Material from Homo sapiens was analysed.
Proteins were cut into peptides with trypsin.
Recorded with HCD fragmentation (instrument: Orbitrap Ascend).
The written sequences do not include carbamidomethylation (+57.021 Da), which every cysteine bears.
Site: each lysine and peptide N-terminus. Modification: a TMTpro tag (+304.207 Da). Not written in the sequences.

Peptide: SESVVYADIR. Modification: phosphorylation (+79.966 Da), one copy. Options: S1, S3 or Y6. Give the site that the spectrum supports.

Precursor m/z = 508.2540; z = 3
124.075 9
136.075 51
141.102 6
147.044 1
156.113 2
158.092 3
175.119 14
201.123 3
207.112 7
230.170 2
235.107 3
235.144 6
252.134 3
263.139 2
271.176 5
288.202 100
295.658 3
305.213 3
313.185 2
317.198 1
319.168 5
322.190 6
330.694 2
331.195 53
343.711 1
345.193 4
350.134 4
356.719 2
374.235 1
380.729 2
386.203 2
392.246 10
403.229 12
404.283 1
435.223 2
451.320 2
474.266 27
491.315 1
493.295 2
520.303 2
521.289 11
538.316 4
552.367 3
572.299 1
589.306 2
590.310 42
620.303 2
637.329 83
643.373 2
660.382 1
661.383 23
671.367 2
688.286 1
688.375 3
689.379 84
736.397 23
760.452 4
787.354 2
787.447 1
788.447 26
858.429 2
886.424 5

Site = S3; peptide = SES[Phospho]VVYADIR. Placement on S3 fits b1 at 392.246 and b2 at 521.289; placement on S1 does not. It is S3, and not Y6, that fits y5^2 at 319.168, y5 at 637.329 and y6 at 736.397.

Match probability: 99%
Assigned peaks:
- Imm-Y, 136.075
- y1-NH3, 158.092
- y1, 175.119
- internal YA-CO, 207.112
- internal YA, 235.107
- internal VY-CO, 235.144
- internal VY, 263.139
- y2-NH3, 271.176
- y2, 288.202
- tag ion, 305.213
- y5^2, 319.168
- internal YAD, 350.134
- y3-NH3, 386.203
- b1, 392.246
- y3, 403.229
- y4, 474.266
- a2, 493.295
- b2, 521.289
- b3-H3PO4, 590.310
- y5-NH3, 620.303
- y5, 637.329
- b3, 688.286
- b4-H3PO4, 689.379
- y6, 736.397
- b4, 787.354
- b5-H3PO4, 788.447
- a5, 858.429
- b5, 886.424